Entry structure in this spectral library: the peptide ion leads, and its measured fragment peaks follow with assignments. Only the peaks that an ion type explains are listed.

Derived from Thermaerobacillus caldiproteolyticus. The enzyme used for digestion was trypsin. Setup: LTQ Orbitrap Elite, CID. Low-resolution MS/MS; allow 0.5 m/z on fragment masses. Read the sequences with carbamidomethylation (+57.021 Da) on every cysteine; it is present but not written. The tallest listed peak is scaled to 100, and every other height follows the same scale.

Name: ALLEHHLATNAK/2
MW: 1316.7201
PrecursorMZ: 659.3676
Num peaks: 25
427.3 15 b4
433.3 25 y4
501.8 11 y9-H2O++
504.3 49 y5
505.3 12 y5 isotope
536.4 16 a5
564.4 39 b5
567.5 86 y10++
586.5 41 b11++
617.4 48 y6
618.5 11 y6 isotope
650.7 100 prec-H2O++
701.4 29 b6
702.4 14 b6 isotope
754.4 81 y7
755.4 26 y7 isotope
814.4 46 b7
815.5 19 b7 isotope
885.5 34 b8
886.5 16 b8 isotope
891.5 76 y8
892.5 37 y8 isotope
1020.6 24 y9
1100.7 17 b10
1171.6 14 b11
Chance of being right: 0.99

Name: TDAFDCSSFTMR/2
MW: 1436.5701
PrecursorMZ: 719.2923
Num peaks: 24
217.1 8 b2
288.0 23 b3
306.1 9 y2
389.2 8 y3-H2O
407.2 39 y3
550.2 23 b5
554.2 23 y4
575.7 9 y9++
641.3 31 y5
642.3 9 y5 isotope
710.5 19 prec-H2O++
728.4 33 y6
729.4 8 y6 isotope
797.2 8 b7
884.3 8 b8
888.3 55 y7
889.4 16 y7 isotope
1003.4 100 y8
1004.4 36 y8 isotope
1031.5 9 b9
1150.5 33 y9
1151.6 12 y9 isotope
1221.5 13 y10
1222.6 10 y10 isotope
Chance of being right: 0.99

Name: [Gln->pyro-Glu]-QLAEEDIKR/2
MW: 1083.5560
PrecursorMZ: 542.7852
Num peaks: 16
175.0 31 y1
268.0 14 a3
296.1 18 b3
303.1 33 y2
395.1 13 y6++
416.2 55 y3
417.2 12 y3 isotope
425.1 18 b4
430.8 56 y7++
514.2 18 y4-NH3
531.3 76 y4
533.7 93 prec-H2O++
660.3 100 y5
661.3 30 y5 isotope
669.2 15 b6
789.4 24 y6
Chance of being right: 0.99

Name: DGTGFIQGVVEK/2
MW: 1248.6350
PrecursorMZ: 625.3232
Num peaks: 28
274.0 6 b3
276.1 7 y2
375.2 27 y3
460.2 18 b5-H2O
478.2 15 b5
530.4 16 y10-H2O++
531.3 42 y5
532.3 10 y5 isotope
539.4 15 y10++
573.3 18 b6-H2O
574.2 6 b6-H2O isotope
591.3 15 b6
616.4 100 prec-H2O++
659.4 38 y6
660.4 9 y6 isotope
701.3 9 b7-H2O
719.4 11 b7
772.5 51 y7
773.5 17 y7 isotope
857.4 9 b9-H2O
875.4 19 b9
919.6 14 y8
920.6 7 y8 isotope
956.5 5 b10-H2O
974.5 6 b10
976.6 22 y9
977.6 12 y9 isotope
1103.6 6 b11
Chance of being right: 0.99

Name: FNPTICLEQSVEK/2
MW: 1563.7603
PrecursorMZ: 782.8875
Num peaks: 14
462.2 9 y4
555.3 5 b5-H2O
590.3 3 y5
643.4 9 y11-H2O++
652.4 100 y11++
705.3 8 a6
709.5 3 y12++
719.3 5 y6
773.7 17 prec-H2O++
832.4 4 y7
992.4 24 y8
993.6 11 y8 isotope
1303.6 14 y11
1304.7 6 y11 isotope
Chance of being right: 0.99